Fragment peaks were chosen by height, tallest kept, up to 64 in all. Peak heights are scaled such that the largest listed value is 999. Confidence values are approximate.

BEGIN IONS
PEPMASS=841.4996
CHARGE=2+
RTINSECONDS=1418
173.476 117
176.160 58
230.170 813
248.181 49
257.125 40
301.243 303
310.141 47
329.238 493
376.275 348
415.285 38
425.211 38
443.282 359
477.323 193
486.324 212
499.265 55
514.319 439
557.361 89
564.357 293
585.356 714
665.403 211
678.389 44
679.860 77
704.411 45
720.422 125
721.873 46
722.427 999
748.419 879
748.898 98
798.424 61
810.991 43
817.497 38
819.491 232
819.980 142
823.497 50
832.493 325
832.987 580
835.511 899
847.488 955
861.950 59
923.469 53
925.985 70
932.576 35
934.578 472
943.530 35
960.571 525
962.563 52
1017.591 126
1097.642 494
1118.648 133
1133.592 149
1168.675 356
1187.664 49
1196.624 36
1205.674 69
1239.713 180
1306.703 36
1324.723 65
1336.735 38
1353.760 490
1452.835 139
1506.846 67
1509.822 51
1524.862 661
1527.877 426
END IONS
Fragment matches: 376.275 [y_1 +K[TMT6plex]], 477.323 [y_2 +T], 564.357 [y_3 +S], 665.403 [y_4 +T], 722.427 [y_5 +G], 835.511 [y_6 +I], 934.578 [y_7 +V], 1097.642 [y_8 +Y], 1168.675 [y_9 +A], 1239.713 [y_10 +A], 1353.760 [y_11 +N], 329.238 [b_1 +[TMT6plex]-V], 443.282 [b_2 +N], 514.319 [b_3 +A], 585.356 [b_4 +A], 748.419 [b_5 +Y], 847.488 [b_6 +V], 960.571 [b_7 +I], 1017.591 [b_8 +G], 1118.648 [b_9 +T], 1205.674 [b_10 +S], 704.411 [y_5-H2O], 817.497 [y_6-H2O], 1336.735 [y_11-NH3], 1187.664 [b_10-H2O], 301.243 [a_1], 415.285 [a_2], 486.324 [a_3], 557.361 [a_4], 720.422 [a_5], 819.491 [a_6], 932.576 [a_7], 832.493 [precursor-H2O 2+], 832.987 [precursor-NH3 2+], 257.125 [internal NAA], 230.170 [cleaved tag]
ID: [TMT6plex]-VNAAYVIGTSTK[TMT6plex] (99%)
Mods: a TMT 6/10/11-plex tag on the N-terminus and a TMT 6/10/11-plex tag on K12
Mass error: +1.8 ppm
Intensity explained: 82%
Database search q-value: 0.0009
Neutral mass: 1680.985 Da

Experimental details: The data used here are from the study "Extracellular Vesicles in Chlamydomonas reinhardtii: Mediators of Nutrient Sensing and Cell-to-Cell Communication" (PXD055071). Species: Chlamydomonas reinhardtii. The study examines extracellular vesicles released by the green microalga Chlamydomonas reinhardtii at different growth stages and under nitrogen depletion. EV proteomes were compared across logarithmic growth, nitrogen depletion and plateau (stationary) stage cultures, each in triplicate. Recorded for this sample: material: extracellular vesicles from culture medium. Enzyme: trypsin. MS instrument: Orbitrap Fusion | fragmentation: HCD.